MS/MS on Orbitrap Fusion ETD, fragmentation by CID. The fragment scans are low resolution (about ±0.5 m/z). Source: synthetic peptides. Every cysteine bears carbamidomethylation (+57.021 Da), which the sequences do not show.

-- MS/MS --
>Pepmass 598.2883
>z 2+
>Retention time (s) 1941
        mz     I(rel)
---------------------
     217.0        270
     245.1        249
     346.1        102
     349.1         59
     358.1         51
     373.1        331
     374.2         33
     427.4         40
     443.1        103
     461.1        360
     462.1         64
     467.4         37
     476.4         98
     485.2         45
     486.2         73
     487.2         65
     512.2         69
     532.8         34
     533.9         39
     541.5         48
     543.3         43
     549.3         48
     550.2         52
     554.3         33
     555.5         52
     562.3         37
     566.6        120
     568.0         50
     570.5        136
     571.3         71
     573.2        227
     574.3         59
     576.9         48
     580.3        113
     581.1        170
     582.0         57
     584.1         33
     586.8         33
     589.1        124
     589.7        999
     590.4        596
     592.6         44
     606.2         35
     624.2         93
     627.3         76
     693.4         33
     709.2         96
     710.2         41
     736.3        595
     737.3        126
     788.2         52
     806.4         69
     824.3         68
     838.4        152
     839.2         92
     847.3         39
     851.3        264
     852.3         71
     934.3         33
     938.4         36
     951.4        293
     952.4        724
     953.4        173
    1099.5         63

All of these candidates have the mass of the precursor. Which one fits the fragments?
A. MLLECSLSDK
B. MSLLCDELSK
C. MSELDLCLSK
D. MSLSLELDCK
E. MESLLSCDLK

A, MLLECSLSDK. Count of matched b and y ions: 13 for A, 2 for B, 2 for C, 1 for D and 3 for E.

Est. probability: 99%
Peak identities:
ion	m/z
a2+	217.0
b2+	245.1
y6-H2O++	346.1
y3+	349.1
b3+	358.1
y8++	476.4
y9++	532.8
y5+	549.3
parent-H2O++	589.7
y6+	709.2
y6+ iso1	710.2
y7+	838.4
y7+ iso1	839.2
b7+	847.3
y8+	951.4